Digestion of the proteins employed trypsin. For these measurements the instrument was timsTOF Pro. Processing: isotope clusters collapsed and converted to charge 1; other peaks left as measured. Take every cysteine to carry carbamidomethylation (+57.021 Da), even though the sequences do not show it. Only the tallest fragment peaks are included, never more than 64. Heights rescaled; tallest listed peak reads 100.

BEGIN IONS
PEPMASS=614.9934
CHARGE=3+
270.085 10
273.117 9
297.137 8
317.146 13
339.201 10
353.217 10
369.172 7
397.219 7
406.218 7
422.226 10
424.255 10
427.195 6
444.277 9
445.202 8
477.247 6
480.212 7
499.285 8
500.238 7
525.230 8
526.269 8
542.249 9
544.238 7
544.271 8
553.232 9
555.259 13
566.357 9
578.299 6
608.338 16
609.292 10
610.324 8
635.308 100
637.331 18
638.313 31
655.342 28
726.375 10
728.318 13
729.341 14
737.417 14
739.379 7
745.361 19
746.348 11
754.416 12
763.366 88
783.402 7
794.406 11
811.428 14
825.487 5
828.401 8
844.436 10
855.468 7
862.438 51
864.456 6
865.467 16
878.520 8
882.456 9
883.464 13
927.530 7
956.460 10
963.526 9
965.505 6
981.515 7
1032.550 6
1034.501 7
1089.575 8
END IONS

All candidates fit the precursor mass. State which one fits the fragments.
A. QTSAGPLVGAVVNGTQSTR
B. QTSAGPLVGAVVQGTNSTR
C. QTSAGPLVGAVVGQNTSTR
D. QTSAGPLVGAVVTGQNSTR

Candidate B. The counts of b and y ions that match are 11 for A, 14 for B, 12 for C and 12 for D.

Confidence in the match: 0.99
Peak annotations: 477.247 [y4] | 578.299 [y5] | 635.308 [y6] | 763.366 [y7] | 862.438 [y8] | 1032.550 [y10] | 1089.575 [y11] | 317.146 [b3] | 445.202 [b5] | 542.249 [b6] | 655.342 [b7] | 754.416 [b8] | 811.428 [b9] | 882.456 [b10] | 745.361 [y7-18] | 746.348 [y7-17] | 844.436 [y8-18] | 427.195 [b5-18] | 525.230 [b6-17] | 637.331 [b7-18] | 638.313 [b7-17] | 794.406 [b9-17] | 864.456 [b10-18] | 963.526 [b11-18] | 273.117 [int(GTN)] | 339.201 [int(AGPL)]